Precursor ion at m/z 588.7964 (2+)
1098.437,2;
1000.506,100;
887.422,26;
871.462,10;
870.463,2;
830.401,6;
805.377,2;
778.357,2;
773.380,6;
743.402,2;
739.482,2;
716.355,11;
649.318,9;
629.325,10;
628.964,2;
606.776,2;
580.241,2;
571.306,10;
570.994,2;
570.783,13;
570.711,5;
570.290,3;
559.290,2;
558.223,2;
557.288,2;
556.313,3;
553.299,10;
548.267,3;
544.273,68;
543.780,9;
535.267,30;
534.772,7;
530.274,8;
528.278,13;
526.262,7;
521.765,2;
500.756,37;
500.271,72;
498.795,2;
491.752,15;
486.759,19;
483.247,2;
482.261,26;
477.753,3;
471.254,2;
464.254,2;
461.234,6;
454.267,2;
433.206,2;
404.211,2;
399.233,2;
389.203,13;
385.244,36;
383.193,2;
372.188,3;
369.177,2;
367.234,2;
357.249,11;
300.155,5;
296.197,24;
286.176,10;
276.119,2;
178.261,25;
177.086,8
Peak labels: 177.086 -> y2 | 404.211 -> y5 | 461.234 -> y6 | 548.267 -> y7 | 649.318 -> y8 | 778.357 -> y9 | 399.233 -> b3 | 528.278 -> b4 | 629.325 -> b5 | 716.355 -> b6 | 773.380 -> b7 | 830.401 -> b8 | 887.422 -> b9 | 1000.506 -> b10 | 500.756 -> b10^2 | 544.273 -> b11^2 | 491.752 -> b10-H2O^2 | 535.267 -> b11-H2O^2
Sequence: RELETSGGGISA - secure, 99%
Molecular formula: C47H81N15O20; Precursor mass error: +0.0 ppm; Backbone bonds with an ion: 9 of 11; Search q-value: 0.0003; Observed mass: 1175.578 Da

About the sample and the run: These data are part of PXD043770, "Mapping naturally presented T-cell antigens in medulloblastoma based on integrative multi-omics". Species: Homo sapiens. Sample conditions: material: brain tumor tissue; clinical group: medulloblastoma; extract: HLA class I immunoprecipitation (W6/32). The samples were not digested with a protease. Instrument: Orbitrap Fusion Lumos, CID.